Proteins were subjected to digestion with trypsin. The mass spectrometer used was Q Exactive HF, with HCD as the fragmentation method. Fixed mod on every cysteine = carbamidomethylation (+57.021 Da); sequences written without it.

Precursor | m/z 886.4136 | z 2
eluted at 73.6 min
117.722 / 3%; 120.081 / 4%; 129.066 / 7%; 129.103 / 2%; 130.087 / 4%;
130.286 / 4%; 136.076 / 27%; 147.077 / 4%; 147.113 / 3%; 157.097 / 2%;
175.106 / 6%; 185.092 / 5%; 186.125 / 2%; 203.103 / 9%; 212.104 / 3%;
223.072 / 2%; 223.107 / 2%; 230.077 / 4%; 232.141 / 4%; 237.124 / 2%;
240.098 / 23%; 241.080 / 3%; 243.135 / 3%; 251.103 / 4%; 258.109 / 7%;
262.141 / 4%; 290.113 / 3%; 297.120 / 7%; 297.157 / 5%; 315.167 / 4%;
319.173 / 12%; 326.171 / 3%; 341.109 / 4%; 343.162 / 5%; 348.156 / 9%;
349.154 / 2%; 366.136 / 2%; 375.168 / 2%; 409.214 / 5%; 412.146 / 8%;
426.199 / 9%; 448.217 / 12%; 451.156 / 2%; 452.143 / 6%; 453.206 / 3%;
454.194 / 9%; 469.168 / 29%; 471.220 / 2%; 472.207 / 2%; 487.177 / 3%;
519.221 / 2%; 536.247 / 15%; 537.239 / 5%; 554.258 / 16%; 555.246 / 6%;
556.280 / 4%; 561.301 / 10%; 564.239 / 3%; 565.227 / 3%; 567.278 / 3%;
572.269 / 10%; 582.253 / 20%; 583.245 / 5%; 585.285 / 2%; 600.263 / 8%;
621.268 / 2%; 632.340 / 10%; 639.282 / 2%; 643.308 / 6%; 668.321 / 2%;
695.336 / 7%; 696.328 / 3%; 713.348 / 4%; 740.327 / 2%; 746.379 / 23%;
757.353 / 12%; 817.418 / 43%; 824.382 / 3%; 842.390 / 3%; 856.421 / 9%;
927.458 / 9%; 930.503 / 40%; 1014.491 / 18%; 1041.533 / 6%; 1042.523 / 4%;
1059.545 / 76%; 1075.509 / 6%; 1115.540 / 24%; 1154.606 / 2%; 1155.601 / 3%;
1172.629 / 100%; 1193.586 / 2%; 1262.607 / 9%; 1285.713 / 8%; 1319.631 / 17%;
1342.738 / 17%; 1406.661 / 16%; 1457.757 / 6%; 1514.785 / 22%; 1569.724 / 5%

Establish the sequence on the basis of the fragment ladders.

From precursor m/z 886.4136 and charge 2+, the neutral mass comes to 1770.813 Da.

y series, C-terminal residue first, counted from water plus a proton (19.018):
y1 147.113: +128.095 = K
y2 262.141: +115.028 = D
y4 556.280: +294.139 = tentatively F + F
y5 643.308: +87.028 = S
y6 757.353: +114.045 = N
y7 856.421: +99.068 = V
y8 927.458: +71.037 = A
y9 1014.491: +87.033 = S
y10 1115.540: +101.049 = T
y11 1262.607: +147.067 = F
y12 1319.631: +57.024 = G
y13 1406.661: +87.030 = S
y14 1569.724: +163.063 = Y
From: last y ion; to: whole peptide (MH+); difference: 202.10 = possibly A + M, or T + T (order not shown)

Partial sequence: [202.10 Da]YSGFTSAVNS[294.139 Da]DK.

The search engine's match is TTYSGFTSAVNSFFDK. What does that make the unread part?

TT weighs 202.095, for the gap of 202.10.
FF weighs 294.137, for the gap of 294.139.
Peptide mass: 1770.810 Da (calculated).

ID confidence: almost certain, 99%
Explained peaks: 120.081 -> immonium F, 129.103 -> y1-18, 130.087 -> y1-17, 136.076 -> immonium Y, 147.113 -> y1, 175.106 -> a2, 185.092 -> b2-18, 203.103 -> b2, 262.141 -> y2, 348.156 -> b3-18, 349.154 -> internal NSF, 556.280 -> y4, 639.282 -> b6-18, 643.308 -> y5, 740.327 -> b7-18, 757.353 -> y6, 856.421 -> y7, 927.458 -> y8, 1014.491 -> y9, 1115.540 -> y10, 1262.607 -> y11, 1319.631 -> y12, 1406.661 -> y13, 1569.724 -> y14
Further peaks fit a co-eluting peptide: EQGDGIIELANALESGR (2+, m/z 886.44): 232.141 -> y2, 258.109 -> b2, 319.173 -> y3, 448.217 -> y4, 487.177 -> b5, 561.301 -> y5, 600.263 -> b6, 632.340 -> y6, 713.348 -> b7, 746.379 -> y7, 817.418 -> y8, 842.390 -> b8, 930.503 -> y9, 1059.545 -> y10, 1172.629 -> y11, 1285.713 -> y12, 1342.738 -> y13, 1457.757 -> y14, 1514.785 -> y15